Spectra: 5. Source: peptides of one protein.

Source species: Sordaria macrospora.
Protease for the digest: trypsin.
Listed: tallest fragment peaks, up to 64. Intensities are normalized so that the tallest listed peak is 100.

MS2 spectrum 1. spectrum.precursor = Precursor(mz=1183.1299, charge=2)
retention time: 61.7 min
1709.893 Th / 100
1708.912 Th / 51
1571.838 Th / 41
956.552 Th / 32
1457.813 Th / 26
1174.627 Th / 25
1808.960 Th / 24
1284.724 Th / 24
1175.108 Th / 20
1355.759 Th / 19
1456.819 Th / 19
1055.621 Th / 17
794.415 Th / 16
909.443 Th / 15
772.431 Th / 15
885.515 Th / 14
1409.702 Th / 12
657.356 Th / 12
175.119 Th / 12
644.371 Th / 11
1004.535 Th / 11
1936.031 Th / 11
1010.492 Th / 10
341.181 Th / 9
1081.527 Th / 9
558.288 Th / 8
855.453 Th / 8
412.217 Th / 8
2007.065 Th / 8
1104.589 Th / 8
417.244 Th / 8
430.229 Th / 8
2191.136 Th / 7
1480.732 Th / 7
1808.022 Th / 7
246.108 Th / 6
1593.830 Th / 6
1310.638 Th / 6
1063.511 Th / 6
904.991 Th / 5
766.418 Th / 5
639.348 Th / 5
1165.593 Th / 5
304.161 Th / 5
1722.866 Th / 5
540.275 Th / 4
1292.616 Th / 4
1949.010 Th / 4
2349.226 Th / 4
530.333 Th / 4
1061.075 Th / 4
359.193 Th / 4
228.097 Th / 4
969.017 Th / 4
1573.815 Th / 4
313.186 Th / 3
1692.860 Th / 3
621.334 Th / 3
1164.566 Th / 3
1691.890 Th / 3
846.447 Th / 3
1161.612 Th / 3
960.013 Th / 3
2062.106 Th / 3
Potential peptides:
1. SASIAQVHDTATQVALQNIIER (0.99)
Peak identities: [(175.119, "y1"), (228.097, "b3-H2O"), (246.108, "b3"), (304.161, "y2"), (313.186, "internal IAQ"), (341.181, "b4-H2O"), (359.193, "b4"), (412.217, "b5-H2O"), (417.244, "y3"), (430.229, "b5"), (530.333, "y4"), (540.275, "b6-H2O"), (558.288, "b6"), (639.348, "b7-H2O"), (644.371, "y5"), (657.356, "b7"), (766.418, "a8"), (772.431, "y6"), (794.415, "b8"), (846.447, "y15-NH3++"), (885.515, "y7"), (909.443, "b9"), (956.552, "y8"), (1010.492, "b10"), (1055.621, "y9"), (1063.511, "b11-H2O"), (1081.527, "b11"), (1164.566, "b12-H2O"), (1284.724, "y11"), (1292.616, "b13-H2O"), (1310.638, "b13"), (1355.759, "y12"), (1409.702, "b14"), (1456.819, "y13"), (1457.813, "y13 13C"), (1480.732, "b15"), (1571.838, "y14"), (1593.830, "b16"), (1708.912, "y15"), (1936.031, "y17"), (1949.010, "b19"), (2007.065, "y18"), (2062.106, "b20"), (2191.136, "b21")]

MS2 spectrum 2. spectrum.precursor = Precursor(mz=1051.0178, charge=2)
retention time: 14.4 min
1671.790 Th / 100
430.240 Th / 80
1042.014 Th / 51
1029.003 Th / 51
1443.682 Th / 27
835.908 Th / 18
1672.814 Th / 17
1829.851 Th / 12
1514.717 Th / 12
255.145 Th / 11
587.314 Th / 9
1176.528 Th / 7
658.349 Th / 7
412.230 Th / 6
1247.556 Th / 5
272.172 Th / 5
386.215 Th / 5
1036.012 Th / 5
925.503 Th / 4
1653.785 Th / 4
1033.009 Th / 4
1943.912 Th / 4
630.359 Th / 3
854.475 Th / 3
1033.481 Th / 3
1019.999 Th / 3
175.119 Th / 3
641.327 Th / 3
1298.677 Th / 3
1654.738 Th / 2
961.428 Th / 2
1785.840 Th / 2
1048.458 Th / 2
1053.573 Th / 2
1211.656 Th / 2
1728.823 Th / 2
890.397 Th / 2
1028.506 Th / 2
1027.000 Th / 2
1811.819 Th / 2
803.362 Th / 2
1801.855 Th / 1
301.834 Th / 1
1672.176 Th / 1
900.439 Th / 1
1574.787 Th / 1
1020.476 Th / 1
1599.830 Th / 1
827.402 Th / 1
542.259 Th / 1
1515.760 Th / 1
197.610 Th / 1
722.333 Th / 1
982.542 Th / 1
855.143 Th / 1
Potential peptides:
1. VTTERAPVAGASASGSNDGTPR (0.99)
Peak identities: [(175.119, "y1"), (255.145, "y2-NH3"), (272.172, "y2"), (412.230, "y4-H2O"), (430.240, "y4"), (587.314, "b5"), (630.359, "a6"), (641.327, "b6-NH3"), (658.349, "b6"), (722.333, "y16++"), (803.362, "y8"), (827.402, "b18-H2O++"), (835.908, "y18++"), (854.475, "b8"), (890.397, "y9"), (900.439, "y19++"), (925.503, "b9"), (961.428, "y10"), (982.542, "b10"), (1042.014, "prec-H2O++"), (1048.458, "y11"), (1053.573, "b11"), (1176.528, "y13"), (1211.656, "b13"), (1247.556, "y14"), (1298.677, "b14"), (1443.682, "y16"), (1514.717, "y17"), (1653.785, "b18-H2O"), (1654.738, "b18-NH3"), (1671.790, "b18"), (1728.823, "b19"), (1801.855, "a20"), (1811.819, "b20-H2O"), (1829.851, "b20")]

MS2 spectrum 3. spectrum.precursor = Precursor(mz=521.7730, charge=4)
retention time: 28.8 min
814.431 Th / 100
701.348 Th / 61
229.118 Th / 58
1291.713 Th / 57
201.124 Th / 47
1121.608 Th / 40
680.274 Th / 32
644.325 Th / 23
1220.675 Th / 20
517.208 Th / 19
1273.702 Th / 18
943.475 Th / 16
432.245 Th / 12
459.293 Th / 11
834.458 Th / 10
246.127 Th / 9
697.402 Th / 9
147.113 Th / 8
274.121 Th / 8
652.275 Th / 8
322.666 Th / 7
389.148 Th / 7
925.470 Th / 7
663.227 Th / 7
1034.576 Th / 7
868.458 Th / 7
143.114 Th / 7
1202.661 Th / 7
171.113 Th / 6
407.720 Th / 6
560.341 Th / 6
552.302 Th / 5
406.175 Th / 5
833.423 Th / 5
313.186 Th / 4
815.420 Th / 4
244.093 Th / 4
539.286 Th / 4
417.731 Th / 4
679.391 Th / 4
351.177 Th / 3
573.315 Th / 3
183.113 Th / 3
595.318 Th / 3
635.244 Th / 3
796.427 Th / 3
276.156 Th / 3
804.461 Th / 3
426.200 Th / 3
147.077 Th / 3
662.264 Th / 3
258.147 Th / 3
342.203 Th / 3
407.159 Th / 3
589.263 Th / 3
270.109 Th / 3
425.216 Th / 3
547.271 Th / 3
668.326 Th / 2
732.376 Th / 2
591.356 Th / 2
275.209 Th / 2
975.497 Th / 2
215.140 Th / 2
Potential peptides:
1. C[+57.0215]IDQYIAVSSLHHTPSKK (0.99)
Peak identities: [(147.113, "y1"), (246.127, "a2"), (258.147, "internal AVS"), (274.121, "b2"), (275.209, "y2"), (313.186, "internal PSK"), (389.148, "b3"), (407.159, "internal DQY"), (417.731, "y7++"), (425.216, "internal SSLH"), (459.293, "y4"), (517.208, "b4"), (552.302, "y10-H2O++"), (560.341, "y5"), (652.275, "a5"), (662.264, "b5-H2O"), (679.391, "y6-H2O"), (680.274, "b5"), (697.402, "y6"), (834.458, "y7"), (1034.576, "y9"), (1121.608, "y10"), (1202.661, "y11-H2O"), (1220.675, "y11"), (1273.702, "y12-H2O"), (1291.713, "y12")]

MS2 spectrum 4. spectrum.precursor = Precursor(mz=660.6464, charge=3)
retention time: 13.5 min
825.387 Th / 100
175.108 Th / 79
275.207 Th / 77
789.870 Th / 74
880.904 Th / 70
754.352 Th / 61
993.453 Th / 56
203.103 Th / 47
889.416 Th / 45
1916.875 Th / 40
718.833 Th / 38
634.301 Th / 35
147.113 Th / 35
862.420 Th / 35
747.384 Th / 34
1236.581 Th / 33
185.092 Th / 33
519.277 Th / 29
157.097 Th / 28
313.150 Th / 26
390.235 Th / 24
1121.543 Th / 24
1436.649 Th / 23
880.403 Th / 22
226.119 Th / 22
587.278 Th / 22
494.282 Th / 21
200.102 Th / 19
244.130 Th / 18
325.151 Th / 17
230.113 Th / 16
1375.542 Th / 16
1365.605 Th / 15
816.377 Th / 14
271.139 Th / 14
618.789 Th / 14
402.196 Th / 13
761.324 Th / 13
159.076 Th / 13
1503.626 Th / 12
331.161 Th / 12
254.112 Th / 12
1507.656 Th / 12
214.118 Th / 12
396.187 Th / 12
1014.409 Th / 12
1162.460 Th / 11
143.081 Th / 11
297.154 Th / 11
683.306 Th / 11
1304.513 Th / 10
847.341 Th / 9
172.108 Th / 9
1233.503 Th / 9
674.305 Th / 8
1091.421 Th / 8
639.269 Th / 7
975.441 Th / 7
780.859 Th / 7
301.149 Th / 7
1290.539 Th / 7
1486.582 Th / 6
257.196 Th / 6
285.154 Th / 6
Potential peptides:
1. TTQAAAAEDKMDIDEDKK (0.99)
Peak identities: [(143.081, "internal AA"), (147.113, "y1"), (172.108, "internal QA-CO"), (175.108, "a2"), (185.092, "b2-H2O"), (200.102, "internal QA"), (203.103, "b2"), (214.118, "internal AAA"), (230.113, "internal TQ"), (244.130, "internal DK"), (257.196, "y2-H2O"), (271.139, "internal QAA"), (275.207, "y2"), (285.154, "internal AAAA"), (301.149, "internal TQA"), (313.150, "b3-H2O"), (331.161, "b3"), (390.235, "y3"), (402.196, "b4"), (519.277, "y4"), (618.789, "y10++"), (634.301, "y5"), (674.305, "y11-H2O++"), (683.306, "y11++"), (718.833, "y12++"), (747.384, "y6"), (754.352, "y13++"), (780.859, "y14-H2O++"), (789.870, "y14++"), (816.377, "y15-H2O++"), (825.387, "y15++"), (862.420, "y7"), (880.403, "y16-H2O++"), (880.904, "y16-NH3++"), (889.416, "y16++"), (975.441, "y8-H2O"), (993.453, "y8"), (1121.543, "y9"), (1236.581, "y10"), (1365.605, "y11"), (1436.649, "y12")]

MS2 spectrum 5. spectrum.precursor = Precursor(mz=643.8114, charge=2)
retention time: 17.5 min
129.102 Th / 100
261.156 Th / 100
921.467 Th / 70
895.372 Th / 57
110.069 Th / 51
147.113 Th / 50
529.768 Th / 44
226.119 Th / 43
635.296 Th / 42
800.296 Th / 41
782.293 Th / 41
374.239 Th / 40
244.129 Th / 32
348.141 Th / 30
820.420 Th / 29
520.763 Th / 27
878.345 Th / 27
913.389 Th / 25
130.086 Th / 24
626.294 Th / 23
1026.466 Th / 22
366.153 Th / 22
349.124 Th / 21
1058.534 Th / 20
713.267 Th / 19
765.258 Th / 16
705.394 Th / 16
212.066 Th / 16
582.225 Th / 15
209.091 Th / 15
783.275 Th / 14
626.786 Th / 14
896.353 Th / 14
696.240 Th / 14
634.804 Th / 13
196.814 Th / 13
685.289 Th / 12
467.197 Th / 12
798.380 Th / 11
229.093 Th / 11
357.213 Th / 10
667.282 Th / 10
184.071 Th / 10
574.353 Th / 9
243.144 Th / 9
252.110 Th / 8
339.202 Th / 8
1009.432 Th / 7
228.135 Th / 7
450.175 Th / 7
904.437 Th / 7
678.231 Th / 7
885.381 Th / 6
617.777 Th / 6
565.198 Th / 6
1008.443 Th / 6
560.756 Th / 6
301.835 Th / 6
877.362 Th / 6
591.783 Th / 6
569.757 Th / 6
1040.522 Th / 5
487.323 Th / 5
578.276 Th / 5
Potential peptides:
1. NNHTDMSILNK (0.99)
Peak identities: [(110.069, "imm(H)"), (129.102, "y1-H2O"), (130.086, "y1-NH3"), (147.113, "y1"), (212.066, "b2-NH3"), (228.135, "internal LN"), (229.093, "b2"), (243.144, "y2-H2O"), (244.129, "y2-NH3"), (252.110, "internal NH"), (261.156, "y2"), (348.141, "b3-H2O"), (349.124, "b3-NH3"), (357.213, "y3-NH3"), (366.153, "b3"), (374.239, "y3"), (450.175, "b4-NH3"), (467.197, "b4"), (487.323, "y4"), (520.763, "y9-H2O++"), (529.768, "y9++"), (565.198, "b5-NH3"), (574.353, "y5"), (578.276, "y10-NH3++"), (582.225, "b5"), (634.804, "prec-H2O++"), (635.296, "prec-NH3++"), (696.240, "b6-NH3"), (705.394, "y6"), (713.267, "b6"), (782.293, "b7-H2O"), (783.275, "b7-NH3"), (800.296, "b7"), (820.420, "y7"), (885.381, "a8"), (895.372, "b8-H2O"), (896.353, "b8-NH3"), (904.437, "y8-NH3"), (913.389, "b8"), (921.467, "y8"), (1008.443, "b9-H2O"), (1009.432, "b9-NH3"), (1026.466, "b9"), (1040.522, "y9-H2O"), (1058.534, "y9")]

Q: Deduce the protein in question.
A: 26S proteasome regulatory subunit RPN2 (SMACR_08623, A0A8S8ZDR2).

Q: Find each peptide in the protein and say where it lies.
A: CIDQYIAVSSLHHTPSKK (106-123), SASIAQVHDTATQVALQNIIER (183-204), NNHTDMSILNK (419-429), TTQAAAAEDKMDIDEDKK (943-960), VTTERAPVAGASASGSNDGTPR (1051-1072).

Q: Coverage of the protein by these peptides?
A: 91 of 1177 residues (8%).